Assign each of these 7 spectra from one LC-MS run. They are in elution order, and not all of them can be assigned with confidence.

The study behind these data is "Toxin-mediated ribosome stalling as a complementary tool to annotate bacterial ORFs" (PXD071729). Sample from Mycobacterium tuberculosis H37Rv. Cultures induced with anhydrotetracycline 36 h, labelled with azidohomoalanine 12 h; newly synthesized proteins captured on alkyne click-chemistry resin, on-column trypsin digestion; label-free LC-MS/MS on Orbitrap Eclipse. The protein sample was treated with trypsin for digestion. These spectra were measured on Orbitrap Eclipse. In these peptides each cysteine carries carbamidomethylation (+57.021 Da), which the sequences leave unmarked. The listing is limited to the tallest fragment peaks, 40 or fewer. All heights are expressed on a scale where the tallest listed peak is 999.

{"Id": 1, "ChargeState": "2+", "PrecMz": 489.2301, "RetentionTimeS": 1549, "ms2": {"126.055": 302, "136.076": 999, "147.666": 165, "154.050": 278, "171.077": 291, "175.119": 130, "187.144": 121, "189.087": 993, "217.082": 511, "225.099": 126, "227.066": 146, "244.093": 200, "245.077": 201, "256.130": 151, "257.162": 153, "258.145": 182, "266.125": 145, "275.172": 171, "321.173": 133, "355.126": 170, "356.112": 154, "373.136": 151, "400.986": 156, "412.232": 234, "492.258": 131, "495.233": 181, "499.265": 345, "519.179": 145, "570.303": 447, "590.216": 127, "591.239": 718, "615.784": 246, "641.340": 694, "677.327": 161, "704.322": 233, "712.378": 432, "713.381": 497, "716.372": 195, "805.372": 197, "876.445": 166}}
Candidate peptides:
* ATTIGDEDR | fairly high
Mods: none; Monoisotopic mass: 976.4462 Da; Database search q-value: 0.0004; Protein's organism: Mycobacterium tuberculosis
Fragment annotation: 175.119 [y1], 256.130 [b3-H2O], 591.239 [y5], 704.322 [y6], 805.372 [y7]
Probable co-eluting peptide: SEQDEYAAASHQK/3 at m/z 488.55, with 217.082 [b2], 275.172 [y2], 412.232 [y3], 499.265 [y4], 570.303 [y5], 641.340 [y6], 712.378 [y7]

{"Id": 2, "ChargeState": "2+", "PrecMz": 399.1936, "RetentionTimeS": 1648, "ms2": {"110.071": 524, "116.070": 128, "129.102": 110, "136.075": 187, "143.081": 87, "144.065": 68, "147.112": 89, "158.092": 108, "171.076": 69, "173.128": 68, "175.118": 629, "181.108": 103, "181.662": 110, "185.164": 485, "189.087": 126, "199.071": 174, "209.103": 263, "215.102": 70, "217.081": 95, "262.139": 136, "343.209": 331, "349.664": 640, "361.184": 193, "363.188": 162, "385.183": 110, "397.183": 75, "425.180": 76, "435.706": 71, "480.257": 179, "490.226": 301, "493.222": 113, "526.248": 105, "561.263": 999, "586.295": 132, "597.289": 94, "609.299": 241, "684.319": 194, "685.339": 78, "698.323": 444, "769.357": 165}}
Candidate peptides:
* STEGFTR | fairly high
Mods: none; Monoisotopic mass: 796.3715 Da; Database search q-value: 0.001; Protein's organism: Mycobacterium tuberculosis
Fragment annotation: 158.092 [y1-NH3], 171.076 [b2-H2O], 175.118 [y1], 189.087 [b2], 480.257 [y4], 609.299 [y5]
Probable co-eluting peptide: LSAYTDK/2 at m/z 399.21, with 147.112 [y1], 262.139 [y2], 363.188 [y3], 526.248 [y4], 597.289 [y5], 684.319 [y6]

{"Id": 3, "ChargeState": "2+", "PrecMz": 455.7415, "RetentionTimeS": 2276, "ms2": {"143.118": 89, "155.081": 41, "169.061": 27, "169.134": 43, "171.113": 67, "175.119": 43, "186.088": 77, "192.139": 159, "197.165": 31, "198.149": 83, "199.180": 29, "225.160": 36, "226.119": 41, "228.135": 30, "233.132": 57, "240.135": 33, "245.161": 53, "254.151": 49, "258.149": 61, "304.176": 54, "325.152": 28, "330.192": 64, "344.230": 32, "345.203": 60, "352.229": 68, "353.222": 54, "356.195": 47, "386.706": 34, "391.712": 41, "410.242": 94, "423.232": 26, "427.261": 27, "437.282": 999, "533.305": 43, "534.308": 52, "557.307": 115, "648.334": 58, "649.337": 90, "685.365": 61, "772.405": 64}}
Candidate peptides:
* GAPGAPGLDR | fairly high
Mods: none; Monoisotopic mass: 909.4668 Da; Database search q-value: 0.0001
Fragment annotation: 175.119 [y1], 226.119 [b3], 391.712 [y8²⁺], 557.307 [y5], 685.365 [y7]

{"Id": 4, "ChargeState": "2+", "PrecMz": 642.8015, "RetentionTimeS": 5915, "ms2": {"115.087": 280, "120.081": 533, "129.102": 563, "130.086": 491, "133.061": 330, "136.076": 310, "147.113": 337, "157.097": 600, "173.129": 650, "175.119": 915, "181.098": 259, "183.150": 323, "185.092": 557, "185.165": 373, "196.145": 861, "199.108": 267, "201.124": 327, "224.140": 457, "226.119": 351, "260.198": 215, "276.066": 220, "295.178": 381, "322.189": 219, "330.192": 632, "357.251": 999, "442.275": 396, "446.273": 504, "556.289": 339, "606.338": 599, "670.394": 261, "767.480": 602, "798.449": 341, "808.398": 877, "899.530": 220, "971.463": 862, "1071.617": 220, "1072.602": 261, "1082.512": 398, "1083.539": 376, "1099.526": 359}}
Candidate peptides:
* DCGDYFAVPIK | fairly high
Mods: only the fixed ones; Monoisotopic mass: 1283.5856 Da; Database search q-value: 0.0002; Protein's organism: Mycobacterium tuberculosis
Fragment annotation: 120.081 [immonium F], 129.102 [y1-H2O], 130.086 [y1-NH3], 136.076 [immonium Y], 147.113 [y1], 260.198 [y2], 276.066 [b2], 357.251 [y3]

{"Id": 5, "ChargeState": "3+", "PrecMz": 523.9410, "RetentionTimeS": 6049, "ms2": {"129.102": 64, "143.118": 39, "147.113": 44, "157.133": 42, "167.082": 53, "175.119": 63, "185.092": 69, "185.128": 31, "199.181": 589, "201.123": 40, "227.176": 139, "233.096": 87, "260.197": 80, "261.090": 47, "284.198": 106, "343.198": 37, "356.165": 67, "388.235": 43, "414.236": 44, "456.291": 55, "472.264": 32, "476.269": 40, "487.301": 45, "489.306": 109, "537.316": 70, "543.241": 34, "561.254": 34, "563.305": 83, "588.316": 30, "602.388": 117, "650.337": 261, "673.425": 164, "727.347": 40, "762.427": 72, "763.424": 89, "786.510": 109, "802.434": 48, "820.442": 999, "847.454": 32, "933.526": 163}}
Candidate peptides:
* VPMAAAADVDAAVAAAR | fairly high
Mods: none; Monoisotopic mass: 1568.7981 Da; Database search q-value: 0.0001; Protein's organism: Mycobacterium tuberculosis
Fragment annotation: 175.119 [y1], 388.235 [y4], 487.301 [y5], 727.347 [b8]
Probable co-eluting peptide: LLGLSSSELK/2 at m/z 523.81, with 147.113 [y1], 227.176 [b2], 260.197 [y2], 284.198 [b3], 476.269 [y4], 563.305 [y5], 650.337 [y6], 763.424 [y7], 820.442 [y8], 933.526 [y9]

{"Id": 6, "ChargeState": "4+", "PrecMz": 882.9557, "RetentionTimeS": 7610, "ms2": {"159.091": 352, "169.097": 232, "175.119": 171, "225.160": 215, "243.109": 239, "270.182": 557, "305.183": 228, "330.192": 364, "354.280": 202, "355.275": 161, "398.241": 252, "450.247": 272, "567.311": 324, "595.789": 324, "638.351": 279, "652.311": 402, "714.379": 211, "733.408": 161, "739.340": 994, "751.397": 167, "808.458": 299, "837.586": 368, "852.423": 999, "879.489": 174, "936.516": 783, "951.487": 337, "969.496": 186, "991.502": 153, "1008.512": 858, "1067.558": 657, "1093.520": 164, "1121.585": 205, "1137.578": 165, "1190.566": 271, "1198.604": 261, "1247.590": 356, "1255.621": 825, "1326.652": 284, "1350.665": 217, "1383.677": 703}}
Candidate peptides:
* GNAINTVGELPAVGSPAPAFTLTGGDLGVISSDQFR | fairly high
Mods: none; Monoisotopic mass: 3527.7896 Da; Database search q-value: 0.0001; Protein's organism: Mycobacterium tuberculosis
Fragment annotation: 175.119 [y1], 243.109 [b3], 270.182 [internal LGV], 450.247 [y3], 652.311 [y5], 739.340 [y6], 852.423 [y7], 951.487 [y8], 969.496 [b10], 991.502 [y9-NH3], 1008.512 [y9], 1121.585 [y10], 1137.578 [b12], 1350.665 [y13]

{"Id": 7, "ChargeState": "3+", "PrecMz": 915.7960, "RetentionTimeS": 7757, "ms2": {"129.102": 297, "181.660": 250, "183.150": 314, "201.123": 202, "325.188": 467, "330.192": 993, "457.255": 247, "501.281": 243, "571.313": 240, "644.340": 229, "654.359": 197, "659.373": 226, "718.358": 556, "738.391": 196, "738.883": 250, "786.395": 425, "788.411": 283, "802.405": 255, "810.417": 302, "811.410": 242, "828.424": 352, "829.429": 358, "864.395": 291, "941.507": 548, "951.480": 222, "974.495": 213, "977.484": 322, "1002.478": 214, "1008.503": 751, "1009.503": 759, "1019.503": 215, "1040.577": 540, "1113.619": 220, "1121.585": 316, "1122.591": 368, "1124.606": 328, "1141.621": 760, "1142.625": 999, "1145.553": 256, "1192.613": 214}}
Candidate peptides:
* MKPTVPALVACDVDGTLLDDGETVTK | low
Fragment annotation: 129.102 [y1-H2O], 654.359 [b6], 828.424 [b16²⁺], 864.395 [y8], 941.507 [b18²⁺], 977.484 [y9], 1002.478 [y19-NH3²⁺]
Probable co-eluting peptide: RLAESSPSIVTPLNSAIGYEEAAAVAK/3 at m/z 915.49, with 644.340 [b6], 659.373 [y7], 951.480 [y9], 1008.503 [y10], 1040.577 [b10], 1121.585 [y11], 1141.621 [b11]